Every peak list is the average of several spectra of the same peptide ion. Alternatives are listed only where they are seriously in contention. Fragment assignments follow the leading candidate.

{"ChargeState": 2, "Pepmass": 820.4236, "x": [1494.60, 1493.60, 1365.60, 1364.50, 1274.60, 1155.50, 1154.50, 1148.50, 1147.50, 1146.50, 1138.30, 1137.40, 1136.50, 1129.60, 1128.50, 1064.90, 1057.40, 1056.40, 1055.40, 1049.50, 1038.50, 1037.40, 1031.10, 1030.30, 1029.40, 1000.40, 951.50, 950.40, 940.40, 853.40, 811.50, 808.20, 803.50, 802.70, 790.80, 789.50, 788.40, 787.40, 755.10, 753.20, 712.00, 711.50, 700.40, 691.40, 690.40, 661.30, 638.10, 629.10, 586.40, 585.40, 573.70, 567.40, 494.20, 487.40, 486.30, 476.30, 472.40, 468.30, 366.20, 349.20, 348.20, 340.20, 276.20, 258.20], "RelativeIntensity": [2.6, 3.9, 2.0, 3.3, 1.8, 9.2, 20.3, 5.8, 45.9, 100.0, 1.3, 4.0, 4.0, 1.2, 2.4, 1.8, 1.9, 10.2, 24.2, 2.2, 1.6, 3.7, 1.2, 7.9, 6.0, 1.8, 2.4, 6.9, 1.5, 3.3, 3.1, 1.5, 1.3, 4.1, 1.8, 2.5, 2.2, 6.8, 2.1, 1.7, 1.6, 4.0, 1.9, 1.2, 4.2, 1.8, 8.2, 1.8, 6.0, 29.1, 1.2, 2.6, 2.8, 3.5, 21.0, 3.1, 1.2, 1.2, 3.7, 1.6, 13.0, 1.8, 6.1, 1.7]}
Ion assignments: 276.20 = y2 | 486.30 = y4 | 585.40 = y5 | 700.40 = y6 | 787.40 = y7 | 950.40 = y8 | 1049.50 = y9 | 1146.50 = y10 | 638.10 = y11++ | 711.50 = y12++ | 755.10 = y13++ | 366.20 = b3 | 494.20 = b4 | 690.40 = b6 | 853.40 = b7 | 1055.40 = b9 | 1154.50 = b10 | 1364.50 = b12 | 1493.60 = b13 | 567.40 = y5-H2O | 1128.50 = y10-H2O | 348.20 = b3-H2O | 476.30 = b4-H2O | 1037.40 = b9-H2O | 1136.50 = b10-H2O | 1137.40 = b10-NH3 | 811.50 = parent-H2O++ | 487.40 = y4 isotope | 586.40 = y5 isotope | 691.40 = b6 isotope | 788.40 = y7 isotope | 951.50 = y8 isotope | 1056.40 = b9 isotope | 1138.30 = b10-NH3 isotope | 1147.50 = y10 isotope | 1155.50 = b10 isotope | 1365.60 = b12 isotope | 1494.60 = b13 isotope
ID: MSFKPVYSDVPIEK - 0.99
Elemental formula: C76H118N16O22S
Calculated mass: 1638.8327 Da
Share of listed intensity explained: 86%
Backbone bonds with an ion: 12 of 13
Protein match: Vitellogenin-1 (VTG1, P87498)
Residues: 1027-1040
Order not fixed by the main ion series: P11-I12

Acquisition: The material is from Gallus gallus. Spectra were acquired by CID fragmentation. Fragment m/z values are accurate only to about 0.5.